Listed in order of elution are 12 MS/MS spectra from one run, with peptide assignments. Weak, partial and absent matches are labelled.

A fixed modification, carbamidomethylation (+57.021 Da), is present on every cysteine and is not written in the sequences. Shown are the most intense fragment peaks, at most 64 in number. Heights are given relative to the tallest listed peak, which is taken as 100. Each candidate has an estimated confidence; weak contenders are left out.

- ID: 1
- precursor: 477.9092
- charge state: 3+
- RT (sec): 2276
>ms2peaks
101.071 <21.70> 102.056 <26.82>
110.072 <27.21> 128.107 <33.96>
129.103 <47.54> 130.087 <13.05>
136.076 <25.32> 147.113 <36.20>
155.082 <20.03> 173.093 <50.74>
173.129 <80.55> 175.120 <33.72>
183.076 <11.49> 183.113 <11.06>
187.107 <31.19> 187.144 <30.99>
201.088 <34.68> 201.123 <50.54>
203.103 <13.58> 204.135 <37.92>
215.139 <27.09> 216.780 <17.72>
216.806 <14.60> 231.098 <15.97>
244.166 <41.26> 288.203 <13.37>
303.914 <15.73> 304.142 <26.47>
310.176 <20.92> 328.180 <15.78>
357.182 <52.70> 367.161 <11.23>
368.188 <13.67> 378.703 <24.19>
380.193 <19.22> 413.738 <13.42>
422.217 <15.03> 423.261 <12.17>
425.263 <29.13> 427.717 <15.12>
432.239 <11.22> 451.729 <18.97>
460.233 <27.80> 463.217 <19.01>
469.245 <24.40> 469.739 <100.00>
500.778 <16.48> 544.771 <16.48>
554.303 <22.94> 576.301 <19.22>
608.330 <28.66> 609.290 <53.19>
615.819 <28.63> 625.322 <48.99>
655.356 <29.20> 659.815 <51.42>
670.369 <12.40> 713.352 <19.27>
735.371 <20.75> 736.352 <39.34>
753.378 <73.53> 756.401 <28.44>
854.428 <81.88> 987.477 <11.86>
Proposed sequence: AETEAAESRLEPK at M+1 (confidence 75%)
Explained peaks: {"102.056": "E immonium", "129.103": "y1-18", "130.087": "y1-17", "147.113": "y1", "173.093": "a2", "183.076": "b2-18", "187.107": "y3^2", "201.088": "b2", "244.166": "y2", "500.778": "y9^2", "615.819": "y11^2"}

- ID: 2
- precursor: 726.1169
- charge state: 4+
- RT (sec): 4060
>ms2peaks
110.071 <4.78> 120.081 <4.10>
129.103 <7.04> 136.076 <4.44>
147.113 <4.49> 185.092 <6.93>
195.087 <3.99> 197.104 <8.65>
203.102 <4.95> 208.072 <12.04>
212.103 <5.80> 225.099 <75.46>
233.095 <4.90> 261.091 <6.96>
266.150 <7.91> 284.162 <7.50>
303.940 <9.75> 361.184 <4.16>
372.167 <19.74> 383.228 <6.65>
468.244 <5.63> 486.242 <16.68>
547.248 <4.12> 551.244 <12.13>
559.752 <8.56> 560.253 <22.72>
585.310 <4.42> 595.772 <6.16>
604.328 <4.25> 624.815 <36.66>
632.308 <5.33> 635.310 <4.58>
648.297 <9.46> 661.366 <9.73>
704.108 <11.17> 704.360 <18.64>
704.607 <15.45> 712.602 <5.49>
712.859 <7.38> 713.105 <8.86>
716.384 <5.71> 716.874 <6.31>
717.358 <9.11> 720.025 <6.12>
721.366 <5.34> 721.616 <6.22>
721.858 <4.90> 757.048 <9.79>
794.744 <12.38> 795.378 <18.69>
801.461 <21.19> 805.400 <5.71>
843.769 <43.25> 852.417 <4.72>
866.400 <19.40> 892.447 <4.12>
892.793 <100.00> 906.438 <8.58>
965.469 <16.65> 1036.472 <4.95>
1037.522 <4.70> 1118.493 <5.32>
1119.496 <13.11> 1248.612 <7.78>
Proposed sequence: SHFFLTLSRPVPGRPGDQGTDSSAASGR at M+1 (confidence 90%)
PTMs: none | Elemental formula: C124H194N40O41 | Share of listed intensity explained: 46% | Protein: Breast carcinoma-amplified sequence 1 homolog (Bcas1, Q80YN3) | Residues: 96-123
Explained peaks: {"110.071": "H immonium", "120.081": "F immonium", "197.104": "a2", "225.099": "b2", "372.167": "b3", "585.310": "b10-17^2", "635.310": "y7", "704.108": "y27^4", "704.360": "y27^4 iso1", "704.607": "y27^4 iso2", "721.366": "parent-18^4", "721.616": "parent-17^4", "757.048": "y23^3", "794.744": "y24^3", "843.769": "y25^3", "892.793": "y26^3", "906.438": "y19^2", "1036.472": "y11"}

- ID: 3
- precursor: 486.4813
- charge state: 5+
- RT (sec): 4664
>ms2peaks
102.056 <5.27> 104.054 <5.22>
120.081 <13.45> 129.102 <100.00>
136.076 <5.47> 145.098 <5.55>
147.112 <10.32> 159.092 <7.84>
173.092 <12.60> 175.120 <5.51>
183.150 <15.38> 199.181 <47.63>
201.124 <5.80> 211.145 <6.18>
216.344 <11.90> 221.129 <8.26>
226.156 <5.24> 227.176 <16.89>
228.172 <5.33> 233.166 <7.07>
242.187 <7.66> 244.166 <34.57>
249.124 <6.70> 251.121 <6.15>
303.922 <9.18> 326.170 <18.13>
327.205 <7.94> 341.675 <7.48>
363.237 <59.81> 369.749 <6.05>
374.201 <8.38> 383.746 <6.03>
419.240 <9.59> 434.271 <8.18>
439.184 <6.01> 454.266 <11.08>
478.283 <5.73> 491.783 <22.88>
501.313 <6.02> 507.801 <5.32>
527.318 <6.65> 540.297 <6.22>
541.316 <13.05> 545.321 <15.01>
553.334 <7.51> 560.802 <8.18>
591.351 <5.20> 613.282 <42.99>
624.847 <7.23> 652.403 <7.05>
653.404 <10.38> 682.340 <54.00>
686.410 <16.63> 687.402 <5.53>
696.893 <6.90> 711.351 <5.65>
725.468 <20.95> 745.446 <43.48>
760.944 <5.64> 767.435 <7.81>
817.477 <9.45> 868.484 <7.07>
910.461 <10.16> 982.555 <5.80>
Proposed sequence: LKKPADITDVVKPIDLPT[Dehydrated]EEPK (confidence 40%) / LKKPADITDVVKPIDLPTE[Dehydrated]EPK (confidence 25%) / LKKPADITDVVKPIDLPTEE[Dehydrated]PK (confidence 25%)
These differ only in where the modification sits.
Explained peaks for the leading candidate: {"102.056": "E immonium", "129.102": "y1-18", "147.112": "y1", "226.156": "y2-18", "242.187": "b2", "244.166": "y2", "326.170": "PID internal", "327.205": "b6^2", "341.675": "y6^2", "383.746": "b7^2", "434.271": "b8^2", "439.184": "PT[Dehydrated]EE internal", "454.266": "KPID internal", "491.783": "b9^2", "541.316": "b10^2", "545.321": "b15^3", "560.802": "y10^2", "613.282": "PADITD internal", "624.847": "y11^2", "653.404": "b6", "682.340": "y6", "817.477": "b15^2", "910.461": "y8", "982.555": "b9"}

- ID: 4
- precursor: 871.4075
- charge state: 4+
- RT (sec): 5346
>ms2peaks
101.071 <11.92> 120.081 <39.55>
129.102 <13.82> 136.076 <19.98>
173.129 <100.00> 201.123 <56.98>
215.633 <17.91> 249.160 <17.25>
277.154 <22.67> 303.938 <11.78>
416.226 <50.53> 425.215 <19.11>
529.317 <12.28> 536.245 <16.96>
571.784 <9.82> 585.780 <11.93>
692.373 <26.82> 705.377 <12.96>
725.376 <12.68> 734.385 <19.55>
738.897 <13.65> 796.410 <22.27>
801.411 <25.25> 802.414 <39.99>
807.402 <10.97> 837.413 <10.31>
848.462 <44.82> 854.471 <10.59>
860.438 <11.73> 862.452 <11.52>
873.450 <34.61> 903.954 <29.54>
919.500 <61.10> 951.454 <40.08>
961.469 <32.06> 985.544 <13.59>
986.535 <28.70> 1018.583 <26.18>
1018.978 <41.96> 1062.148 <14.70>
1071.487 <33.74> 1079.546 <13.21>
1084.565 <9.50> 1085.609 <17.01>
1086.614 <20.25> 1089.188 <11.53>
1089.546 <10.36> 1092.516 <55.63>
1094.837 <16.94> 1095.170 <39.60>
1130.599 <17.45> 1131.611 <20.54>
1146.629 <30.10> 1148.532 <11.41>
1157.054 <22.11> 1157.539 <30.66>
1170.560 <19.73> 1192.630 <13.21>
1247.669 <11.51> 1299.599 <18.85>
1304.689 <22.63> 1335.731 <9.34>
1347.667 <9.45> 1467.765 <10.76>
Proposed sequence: SIVNN[Deamidated]GHSFNVEFDDSQDNAVLKGGPLSDSYR (confidence 65%) / SIVN[Deamidated]NGHSFNVEFDDSQDNAVLKGGPLSDSYR (confidence 15%) / SIVNNGHSFN[Deamidated]VEFDDSQDNAVLKGGPLSDSYR (confidence 10%)
These differ only in where the modification sits.
Explained peaks for the leading candidate: {"101.071": "Q immonium", "120.081": "F immonium", "136.076": "Y immonium", "173.129": "a2", "201.123": "b2", "425.215": "y3", "536.245": "b10^2", "585.780": "b11^2", "738.897": "y14^2", "796.410": "y15^2", "837.413": "y7", "860.438": "y16^2", "903.954": "y17^2", "951.454": "y9", "961.469": "y18^2", "1018.978": "y19^2", "1071.487": "b10", "1079.546": "y10", "1092.516": "y20^2", "1094.837": "y30^3", "1095.170": "y30^3 iso1", "1148.532": "y21-17^2", "1170.560": "b11", "1192.630": "y11", "1299.599": "b12"}

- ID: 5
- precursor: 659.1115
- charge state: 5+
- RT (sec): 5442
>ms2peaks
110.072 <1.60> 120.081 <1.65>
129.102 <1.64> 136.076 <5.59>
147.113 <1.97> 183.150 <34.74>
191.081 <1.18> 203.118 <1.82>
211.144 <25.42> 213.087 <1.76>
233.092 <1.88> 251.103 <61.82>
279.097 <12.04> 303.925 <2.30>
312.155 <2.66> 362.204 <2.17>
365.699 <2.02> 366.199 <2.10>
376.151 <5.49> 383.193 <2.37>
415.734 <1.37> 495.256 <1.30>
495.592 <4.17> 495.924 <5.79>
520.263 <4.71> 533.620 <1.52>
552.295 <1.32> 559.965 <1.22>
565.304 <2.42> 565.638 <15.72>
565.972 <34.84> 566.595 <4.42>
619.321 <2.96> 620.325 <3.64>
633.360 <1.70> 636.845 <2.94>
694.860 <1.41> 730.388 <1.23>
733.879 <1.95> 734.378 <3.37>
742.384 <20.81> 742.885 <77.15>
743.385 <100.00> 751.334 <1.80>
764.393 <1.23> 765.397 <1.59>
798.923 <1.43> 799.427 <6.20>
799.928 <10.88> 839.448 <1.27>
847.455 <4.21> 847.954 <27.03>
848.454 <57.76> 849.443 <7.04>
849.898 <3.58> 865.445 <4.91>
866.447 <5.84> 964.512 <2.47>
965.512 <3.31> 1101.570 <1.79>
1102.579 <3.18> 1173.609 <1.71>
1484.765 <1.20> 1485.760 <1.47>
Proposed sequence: unassigned

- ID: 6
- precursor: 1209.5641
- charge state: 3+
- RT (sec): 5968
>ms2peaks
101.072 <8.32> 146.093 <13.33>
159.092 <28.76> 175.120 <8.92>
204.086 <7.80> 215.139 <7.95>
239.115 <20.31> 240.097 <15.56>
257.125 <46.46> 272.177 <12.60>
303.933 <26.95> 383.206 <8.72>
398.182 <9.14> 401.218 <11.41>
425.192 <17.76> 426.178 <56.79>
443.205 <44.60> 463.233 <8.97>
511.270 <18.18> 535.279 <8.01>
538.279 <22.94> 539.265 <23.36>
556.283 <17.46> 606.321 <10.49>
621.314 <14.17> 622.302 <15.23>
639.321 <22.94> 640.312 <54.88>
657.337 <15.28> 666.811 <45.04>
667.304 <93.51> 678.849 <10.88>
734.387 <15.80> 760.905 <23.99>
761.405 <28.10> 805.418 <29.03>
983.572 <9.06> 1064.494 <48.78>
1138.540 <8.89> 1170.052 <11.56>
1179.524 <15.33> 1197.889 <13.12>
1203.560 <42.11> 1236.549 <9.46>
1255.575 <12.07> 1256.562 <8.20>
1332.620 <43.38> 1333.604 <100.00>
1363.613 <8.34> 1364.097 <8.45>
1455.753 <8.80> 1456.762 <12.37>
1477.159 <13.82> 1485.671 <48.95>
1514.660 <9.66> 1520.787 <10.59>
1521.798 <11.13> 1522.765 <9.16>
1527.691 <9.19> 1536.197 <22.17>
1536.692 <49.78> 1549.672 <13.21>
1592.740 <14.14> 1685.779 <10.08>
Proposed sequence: QQWITPFTNGDKIGCFALSEPGN[Deamidated]GSDAGAASTTAR (confidence 90%)
PTMs: deamidation on N23 | Elemental formula: C155H236N44O55S | Error: -1.1 ppm | Share of listed intensity explained: 72% | Protein: Short-chain specific acyl-CoA dehydrogenase, mitochondrial (Acads, Q07417) | Residues: 137-171
Explained peaks: {"101.072": "a1", "159.092": "W immonium", "175.120": "y1", "215.139": "IT internal", "239.115": "b2-18", "240.097": "b2-17", "257.125": "b2", "383.206": "WIT-18 internal", "401.218": "WIT internal", "425.192": "b3-18", "426.178": "b3-17", "443.205": "b3", "535.279": "y5", "538.279": "b4-18", "539.265": "b4-17", "556.283": "b4", "606.321": "y6", "639.321": "b5-18", "640.312": "b5-17", "657.337": "b5", "667.304": "y15^2", "734.387": "y8", "805.418": "y9", "1064.494": "y12", "1138.540": "b20-18^2", "1170.052": "y24^2", "1179.524": "y13", "1203.560": "parent-18^3", "1236.549": "y14", "1333.604": "y15", "1363.613": "y28^2", "1477.159": "y30-17^2", "1485.671": "y30^2", "1527.691": "y31-17^2", "1536.197": "y31^2", "1536.692": "y31^2 iso1", "1549.672": "y17", "1592.740": "y32^2", "1685.779": "y33^2"}

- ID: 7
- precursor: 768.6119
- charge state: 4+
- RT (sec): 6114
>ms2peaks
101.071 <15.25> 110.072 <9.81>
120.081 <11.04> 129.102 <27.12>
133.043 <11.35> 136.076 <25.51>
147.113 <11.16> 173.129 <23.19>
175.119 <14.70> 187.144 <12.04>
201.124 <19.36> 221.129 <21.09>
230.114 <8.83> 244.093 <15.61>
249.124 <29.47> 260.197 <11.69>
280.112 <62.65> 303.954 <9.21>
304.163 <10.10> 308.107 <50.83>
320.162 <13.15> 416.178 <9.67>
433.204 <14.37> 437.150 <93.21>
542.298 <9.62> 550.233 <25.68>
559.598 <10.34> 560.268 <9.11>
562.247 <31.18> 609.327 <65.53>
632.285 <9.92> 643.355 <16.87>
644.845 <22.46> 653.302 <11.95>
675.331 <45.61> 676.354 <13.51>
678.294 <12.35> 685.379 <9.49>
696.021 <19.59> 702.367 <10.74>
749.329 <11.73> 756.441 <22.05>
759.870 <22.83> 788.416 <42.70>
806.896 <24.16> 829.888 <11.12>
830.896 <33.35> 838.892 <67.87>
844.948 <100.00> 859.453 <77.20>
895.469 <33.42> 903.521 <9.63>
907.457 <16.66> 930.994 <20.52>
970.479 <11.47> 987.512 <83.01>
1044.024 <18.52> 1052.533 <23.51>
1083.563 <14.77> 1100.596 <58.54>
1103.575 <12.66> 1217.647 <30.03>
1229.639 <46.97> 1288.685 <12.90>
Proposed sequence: none found

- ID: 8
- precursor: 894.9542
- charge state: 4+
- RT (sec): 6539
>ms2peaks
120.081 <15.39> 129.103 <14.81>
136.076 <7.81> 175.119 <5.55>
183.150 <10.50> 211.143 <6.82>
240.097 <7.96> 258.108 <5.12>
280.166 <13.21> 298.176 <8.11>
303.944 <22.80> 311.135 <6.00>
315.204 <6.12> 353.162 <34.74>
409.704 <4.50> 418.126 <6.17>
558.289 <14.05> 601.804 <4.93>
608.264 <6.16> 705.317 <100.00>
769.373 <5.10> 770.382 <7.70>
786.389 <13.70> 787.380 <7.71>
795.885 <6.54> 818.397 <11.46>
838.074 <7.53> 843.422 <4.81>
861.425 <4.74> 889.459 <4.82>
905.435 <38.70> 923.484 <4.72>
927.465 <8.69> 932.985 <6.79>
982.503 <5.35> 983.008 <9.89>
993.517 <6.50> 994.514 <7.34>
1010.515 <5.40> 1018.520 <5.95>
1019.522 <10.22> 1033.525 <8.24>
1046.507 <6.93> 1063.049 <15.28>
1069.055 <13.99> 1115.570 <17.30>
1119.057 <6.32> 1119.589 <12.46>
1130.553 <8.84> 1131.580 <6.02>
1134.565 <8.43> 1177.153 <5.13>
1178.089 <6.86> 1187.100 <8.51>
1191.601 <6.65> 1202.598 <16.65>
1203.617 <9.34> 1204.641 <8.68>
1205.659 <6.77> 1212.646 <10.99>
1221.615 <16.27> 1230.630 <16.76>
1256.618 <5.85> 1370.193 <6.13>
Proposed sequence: IKGCPTEPYFGSLSALVSQHSISPISLPCCLR at M+2 (confidence 99%)
PTMs: only the fixed ones | Elemental formula: C157H252N42O47S3 | Share of listed intensity explained: 69% | Protein: Tensin-2 (Tns2, Q8CGB6) | Residues: 1204-1235
Explained peaks: {"120.081": "F immonium", "136.076": "Y immonium", "175.119": "y1", "183.150": "PI-28 internal", "211.143": "PI internal", "280.166": "ISP-18 internal", "298.176": "ISP internal", "353.162": "y5^2", "409.704": "y6^2", "558.289": "y9^2", "601.804": "y10^2", "608.264": "y4", "705.317": "y5", "769.373": "b14^2", "770.382": "y13^2", "786.389": "b7", "795.885": "b15-18^2", "818.397": "y6", "861.425": "b16^2", "905.435": "y7", "927.465": "y16^2", "1010.515": "y18-18^2", "1018.520": "y8", "1019.522": "y18^2", "1046.507": "b9", "1063.049": "y19^2", "1115.570": "y9", "1119.589": "y20^2", "1130.553": "b21^2", "1178.089": "b22-18^2", "1187.100": "b22^2", "1191.601": "y22^2", "1202.598": "y10", "1221.615": "b23-18^2", "1230.630": "b23^2", "1256.618": "y23-17^2", "1370.193": "b26-18^2"}

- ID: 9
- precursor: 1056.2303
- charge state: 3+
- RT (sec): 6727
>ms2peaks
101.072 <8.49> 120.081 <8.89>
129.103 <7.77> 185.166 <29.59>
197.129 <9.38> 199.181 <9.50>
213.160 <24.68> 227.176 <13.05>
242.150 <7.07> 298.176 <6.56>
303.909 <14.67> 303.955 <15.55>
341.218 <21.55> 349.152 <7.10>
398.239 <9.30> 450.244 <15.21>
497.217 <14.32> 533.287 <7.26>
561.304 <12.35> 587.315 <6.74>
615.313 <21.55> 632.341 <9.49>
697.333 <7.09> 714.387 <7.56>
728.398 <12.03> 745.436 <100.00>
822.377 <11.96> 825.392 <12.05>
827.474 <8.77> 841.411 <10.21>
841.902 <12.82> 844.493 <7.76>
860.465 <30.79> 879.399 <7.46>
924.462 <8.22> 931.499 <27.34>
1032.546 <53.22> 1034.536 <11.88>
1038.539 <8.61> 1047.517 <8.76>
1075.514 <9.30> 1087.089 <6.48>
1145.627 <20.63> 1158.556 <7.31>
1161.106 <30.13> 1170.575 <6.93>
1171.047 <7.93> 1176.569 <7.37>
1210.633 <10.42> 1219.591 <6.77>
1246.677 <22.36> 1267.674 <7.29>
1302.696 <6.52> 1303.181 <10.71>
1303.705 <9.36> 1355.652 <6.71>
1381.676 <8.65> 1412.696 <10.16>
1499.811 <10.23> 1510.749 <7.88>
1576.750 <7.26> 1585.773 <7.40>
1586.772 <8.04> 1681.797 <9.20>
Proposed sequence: VIANYALVPFHDPDIGPVTLTADPVVFQR at M+2 (confidence 99%)
PTMs: none | Elemental formula: C148H226N36O41 | Share of listed intensity explained: 59% | Protein: Hemicentin-2 (Hmcn2, A2AJ76) | Residues: 75-103
Explained peaks: {"101.072": "Q immonium", "120.081": "F immonium", "185.166": "a2", "197.129": "VP internal", "213.160": "b2", "298.176": "PVT internal", "349.152": "ANY internal", "398.239": "b4", "450.244": "y3", "497.217": "PFHD internal", "561.304": "b5", "615.313": "b6-17", "632.341": "b6", "728.398": "b7-17", "745.436": "b7", "827.474": "b8-17", "844.493": "b8", "860.465": "y7", "931.499": "y8", "1032.546": "y9", "1145.627": "y10", "1161.106": "y21^2", "1210.633": "b23^2", "1246.677": "y11", "1302.696": "y24^2", "1499.811": "y14"}

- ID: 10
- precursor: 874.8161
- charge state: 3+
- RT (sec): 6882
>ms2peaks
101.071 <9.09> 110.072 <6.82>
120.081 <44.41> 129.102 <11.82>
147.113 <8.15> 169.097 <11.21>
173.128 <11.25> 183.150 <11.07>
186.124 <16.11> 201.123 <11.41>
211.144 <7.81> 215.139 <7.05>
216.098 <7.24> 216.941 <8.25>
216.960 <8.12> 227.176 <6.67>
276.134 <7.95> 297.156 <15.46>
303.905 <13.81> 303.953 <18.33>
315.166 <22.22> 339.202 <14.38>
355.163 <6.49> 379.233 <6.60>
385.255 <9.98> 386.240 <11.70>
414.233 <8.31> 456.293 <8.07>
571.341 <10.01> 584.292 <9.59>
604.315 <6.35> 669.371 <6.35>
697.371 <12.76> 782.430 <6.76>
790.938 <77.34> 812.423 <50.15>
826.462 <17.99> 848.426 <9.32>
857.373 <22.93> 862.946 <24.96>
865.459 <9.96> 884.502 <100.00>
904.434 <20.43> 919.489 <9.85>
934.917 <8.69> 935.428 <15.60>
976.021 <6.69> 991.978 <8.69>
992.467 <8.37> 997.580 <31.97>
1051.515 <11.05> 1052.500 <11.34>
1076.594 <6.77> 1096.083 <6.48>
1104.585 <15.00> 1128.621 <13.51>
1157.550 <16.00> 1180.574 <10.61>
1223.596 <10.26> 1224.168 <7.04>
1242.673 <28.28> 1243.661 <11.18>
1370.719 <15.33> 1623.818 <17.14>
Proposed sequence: VTNVGSLLLTPQENESLFSFLGKK at M+1 (confidence 90%)
PTMs: none | Elemental formula: C119H193N29O37 | Share of listed intensity explained: 26% | Protein: Actin nucleation-promoting factor WASL (Wasl, Q91YD9) | Residues: 11-34
Explained peaks: {"101.071": "Q immonium", "120.081": "F immonium", "129.102": "y1-18", "147.113": "y1", "173.128": "a2", "201.123": "b2", "297.156": "b3-18", "315.166": "b3", "355.163": "PQE internal", "386.240": "a4", "414.233": "b4", "812.423": "y14^2", "862.946": "y15^2", "919.489": "y16^2", "976.021": "y17^2", "1096.083": "y20-17^2"}

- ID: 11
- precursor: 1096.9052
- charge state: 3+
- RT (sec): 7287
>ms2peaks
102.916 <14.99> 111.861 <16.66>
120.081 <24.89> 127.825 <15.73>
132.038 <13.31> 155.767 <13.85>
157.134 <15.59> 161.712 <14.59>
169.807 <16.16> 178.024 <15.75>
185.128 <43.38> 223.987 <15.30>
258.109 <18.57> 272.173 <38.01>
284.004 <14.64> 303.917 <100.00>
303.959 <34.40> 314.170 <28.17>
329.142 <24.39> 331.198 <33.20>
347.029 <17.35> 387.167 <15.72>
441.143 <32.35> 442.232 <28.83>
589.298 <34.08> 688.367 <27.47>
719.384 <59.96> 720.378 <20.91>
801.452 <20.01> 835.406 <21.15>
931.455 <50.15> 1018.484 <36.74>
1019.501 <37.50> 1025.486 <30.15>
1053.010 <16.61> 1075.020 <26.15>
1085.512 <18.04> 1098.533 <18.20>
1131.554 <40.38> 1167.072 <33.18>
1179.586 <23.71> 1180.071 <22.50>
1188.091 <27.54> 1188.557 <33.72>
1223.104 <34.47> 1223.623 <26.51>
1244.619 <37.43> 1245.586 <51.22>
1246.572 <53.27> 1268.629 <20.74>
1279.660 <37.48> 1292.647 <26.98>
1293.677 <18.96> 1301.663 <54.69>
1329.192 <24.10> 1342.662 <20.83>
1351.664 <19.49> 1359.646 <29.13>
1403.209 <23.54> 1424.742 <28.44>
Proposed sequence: LAEQFVLLNLVYETTDK[Carbamyl]HLSPDGQYVPR (confidence 30%)
Explained peaks: {"120.081": "F immonium", "157.134": "a2", "185.128": "b2", "272.173": "y2", "314.170": "b3", "442.232": "b4", "589.298": "b5", "688.367": "b6", "719.384": "y6", "720.378": "y12^2", "801.452": "b7", "931.455": "y8", "1018.484": "y9", "1179.586": "y20-17^2", "1188.091": "y20^2", "1244.619": "y21^2", "1268.629": "y11", "1292.647": "y22-17^2"}

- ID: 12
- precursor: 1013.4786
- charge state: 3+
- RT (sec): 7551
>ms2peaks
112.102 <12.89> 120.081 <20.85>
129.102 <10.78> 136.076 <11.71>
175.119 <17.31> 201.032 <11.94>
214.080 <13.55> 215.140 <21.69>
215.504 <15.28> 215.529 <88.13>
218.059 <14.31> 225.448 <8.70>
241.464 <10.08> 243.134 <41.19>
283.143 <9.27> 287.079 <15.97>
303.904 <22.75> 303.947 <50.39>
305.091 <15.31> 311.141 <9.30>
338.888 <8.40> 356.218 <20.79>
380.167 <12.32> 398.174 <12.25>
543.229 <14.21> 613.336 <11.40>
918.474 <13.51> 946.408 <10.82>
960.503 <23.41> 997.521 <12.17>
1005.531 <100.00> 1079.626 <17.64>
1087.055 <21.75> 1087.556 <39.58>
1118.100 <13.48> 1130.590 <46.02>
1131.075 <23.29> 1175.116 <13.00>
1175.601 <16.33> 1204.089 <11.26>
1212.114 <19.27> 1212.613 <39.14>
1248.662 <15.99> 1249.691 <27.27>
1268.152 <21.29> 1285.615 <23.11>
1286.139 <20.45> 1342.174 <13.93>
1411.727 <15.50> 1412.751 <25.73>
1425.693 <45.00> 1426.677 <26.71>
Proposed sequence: GCSYFYSYPAVCDFLQ[Deamidated]HNNLLSILR (confidence 15%) / GCSYFYSYPAVCDFLQHNNLLSILR at M+1 (confidence 15%) / GCSYFYSYPAVCDFLQHNN[Deamidated]LLSILR (confidence 5%)
Explained peaks for the leading candidate: {"120.081": "F immonium", "136.076": "Y immonium", "175.119": "y1", "218.059": "b2", "287.079": "b3-18", "305.091": "b3", "398.174": "SYF internal", "1079.626": "y9", "1087.556": "y18^2", "1131.075": "y19^2", "1204.089": "y20-17^2", "1212.613": "y20^2", "1286.139": "y21^2"}

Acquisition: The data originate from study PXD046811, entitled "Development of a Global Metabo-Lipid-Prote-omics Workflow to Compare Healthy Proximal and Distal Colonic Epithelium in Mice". This sample is of Mus musculus origin. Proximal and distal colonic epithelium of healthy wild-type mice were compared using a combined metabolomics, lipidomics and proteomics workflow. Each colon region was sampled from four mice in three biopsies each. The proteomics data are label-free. Recorded for this sample: genotype: wild type; health: healthy. Proteins were subjected to digestion with trypsin. The peptide ions were fragmented by HCD; the mass spectrometer was Q Exactive HF-X.